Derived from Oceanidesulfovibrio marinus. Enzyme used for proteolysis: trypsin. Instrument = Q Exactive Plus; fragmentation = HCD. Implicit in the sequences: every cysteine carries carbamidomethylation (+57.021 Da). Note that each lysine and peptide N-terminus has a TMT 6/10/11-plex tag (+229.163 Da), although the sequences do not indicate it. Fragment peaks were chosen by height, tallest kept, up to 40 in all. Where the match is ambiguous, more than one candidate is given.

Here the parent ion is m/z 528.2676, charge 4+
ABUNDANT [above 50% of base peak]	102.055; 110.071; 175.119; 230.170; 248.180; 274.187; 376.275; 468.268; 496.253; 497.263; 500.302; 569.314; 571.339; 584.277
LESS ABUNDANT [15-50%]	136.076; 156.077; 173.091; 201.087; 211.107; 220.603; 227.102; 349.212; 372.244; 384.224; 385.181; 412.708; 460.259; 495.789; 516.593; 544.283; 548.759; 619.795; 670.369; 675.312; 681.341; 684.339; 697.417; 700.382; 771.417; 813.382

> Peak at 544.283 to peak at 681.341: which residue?
Delta = 137.058; match: histidine (H) (residue mass 137.059).

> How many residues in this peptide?
Residue count: 19.

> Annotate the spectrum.
y1 +R at 175.119, y5 at 544.283, y6 +H at 681.341, y10^2+ at 548.759, y11^2+ +A at 584.277, y12^2+ +A at 619.795, b2 +AA at 372.244, b3 +Q at 500.302, b4 +A at 571.339, b5 +E at 700.382, b6 +A at 771.417, imm(E) at 102.055, imm(H) at 110.071, cleaved tag at 230.170

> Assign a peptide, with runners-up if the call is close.
#1 AAQAEATAATNAEHSNAPR [0.99]

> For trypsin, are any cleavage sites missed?
Missed cleavages: none.